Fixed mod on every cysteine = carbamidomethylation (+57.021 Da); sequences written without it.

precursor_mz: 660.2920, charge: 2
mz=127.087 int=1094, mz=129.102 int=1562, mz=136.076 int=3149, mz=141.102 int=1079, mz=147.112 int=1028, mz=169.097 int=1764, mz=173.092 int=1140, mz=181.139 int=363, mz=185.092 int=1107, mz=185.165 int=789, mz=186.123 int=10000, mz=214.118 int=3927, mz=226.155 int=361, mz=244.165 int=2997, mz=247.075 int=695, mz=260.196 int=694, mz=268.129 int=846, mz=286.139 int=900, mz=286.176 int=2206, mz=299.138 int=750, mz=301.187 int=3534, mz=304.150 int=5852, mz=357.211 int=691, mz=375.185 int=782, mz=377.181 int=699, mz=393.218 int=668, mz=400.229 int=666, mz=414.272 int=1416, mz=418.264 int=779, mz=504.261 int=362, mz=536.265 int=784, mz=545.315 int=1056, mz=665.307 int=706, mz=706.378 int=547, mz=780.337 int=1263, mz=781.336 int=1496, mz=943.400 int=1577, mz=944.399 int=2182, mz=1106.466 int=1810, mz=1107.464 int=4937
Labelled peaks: 147.112 is y1 +K, 536.265 is y5, 665.307 is y6 +E, 780.337 is y7 +N[+0.9840], 943.400 is y8 +Y, 1106.466 is y9 +Y, 214.118 is b2 +NV, 377.181 is b3 +Y, 129.102 is y1-18, 186.123 is a2, 136.076 is Y immonium
Hits:
#1 NVYYN[+0.9840]ESSSQK [99%]
Modified residues: deamidation on N5
Formula: C56H82N14O23
Theoretical neutral mass: 1318.5677 Da
Precursor mass error: +1.3 ppm
Backbone bonds with an ion: 6 of 10
Source protein: Tubulin beta-6 chain (TUBB6, Q9BUF5)
Location: 48-58
Protein's organism: Homo sapiens
Measured neutral mass: 1318.569 Da

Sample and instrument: The sample was obtained from Homo sapiens. Sample details: strain: HCA2-hTert; material: primary fibroblasts; genotype: ATG7 knockout; treatment: heavy SILAC labeling (13C6 Arg, 13C6 Lys); time: 4 days of labeling; medium: SILAC MEM with 15% dialyzed FBS; setting: confluent quiescent culture. The experiment used HCD for fragmentation.